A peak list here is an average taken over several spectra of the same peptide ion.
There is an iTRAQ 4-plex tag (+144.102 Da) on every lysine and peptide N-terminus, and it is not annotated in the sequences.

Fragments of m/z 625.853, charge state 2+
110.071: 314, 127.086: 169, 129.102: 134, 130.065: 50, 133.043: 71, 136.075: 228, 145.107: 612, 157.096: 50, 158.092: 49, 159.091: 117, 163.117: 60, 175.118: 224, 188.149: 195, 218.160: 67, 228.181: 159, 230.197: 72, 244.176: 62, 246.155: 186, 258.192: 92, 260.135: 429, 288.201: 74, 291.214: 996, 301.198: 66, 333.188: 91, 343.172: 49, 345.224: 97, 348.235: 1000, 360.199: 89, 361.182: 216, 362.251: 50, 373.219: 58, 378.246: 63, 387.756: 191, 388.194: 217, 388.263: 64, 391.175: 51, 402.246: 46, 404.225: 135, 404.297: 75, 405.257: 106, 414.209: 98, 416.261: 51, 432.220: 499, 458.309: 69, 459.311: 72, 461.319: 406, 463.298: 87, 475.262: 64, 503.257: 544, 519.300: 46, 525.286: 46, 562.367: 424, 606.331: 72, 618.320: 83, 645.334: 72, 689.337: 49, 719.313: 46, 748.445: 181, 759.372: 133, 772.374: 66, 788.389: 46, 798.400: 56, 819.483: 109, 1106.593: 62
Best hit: DTAAWTIGK
Reliability: 99%
Modified residues: only the fixed ones
Formula: C51[13C]6H91N13[15N]2O16
Calculated mass: 1249.6910 Da
Intensity explained: 58%
Cleavages seen: 8 of 8
Identified fragments:
110.071: 314 (?), 127.086: 169 (?), 129.102: 134 (?), 130.065: 50 (?), 133.043: 71 (?), 136.075: 228 (?), 145.107: 612 (whole tag), 157.096: 50 (?), 158.092: 49 (?), 159.091: 117 (imm W), 163.117: 60 (?), 175.118: 224 (?), 188.149: 195 (?), 218.160: 67 (?), 228.181: 159 (?), 230.197: 72 (?), 244.176: 62 (?), 246.155: 186 (?), 258.192: 92 (?), 260.135: 429 (b1), 288.201: 74 (?), 291.214: 996 (y1), 301.198: 66 (?), 333.188: 91 (a2), 343.172: 49 (b2-H2O), 345.224: 97 (?), 348.235: 1000 (y2), 360.199: 89 (?), 361.182: 216 (b2), 362.251: 50 (?), 373.219: 58 (?), 378.246: 63 (?), 387.756: 191 (?), 388.194: 217 (?), 388.263: 64 (?), 391.175: 51 (?), 402.246: 46 (?), 404.225: 135 (a3), 404.297: 75 (?), 405.257: 106 (?), 414.209: 98 (b3-H2O), 416.261: 51 (?), 432.220: 499 (b3), 458.309: 69 (?), 459.311: 72 (?), 461.319: 406 (y3), 463.298: 87 (?), 475.262: 64 (a4), 503.257: 544 (b4), 519.300: 46 (?), 525.286: 46 (?), 562.367: 424 (y4), 606.331: 72 (?), 618.320: 83 (?), 645.334: 72 (?), 689.337: 49 (b5), 719.313: 46 (?), 748.445: 181 (y5), 759.372: 133 (?), 772.374: 66 (b6-H2O), 788.389: 46 (?), 798.400: 56 (?), 819.483: 109 (y6), 1106.593: 62 (?)

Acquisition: Derived from Plasmodium falciparum. Fragmentation method: HCD.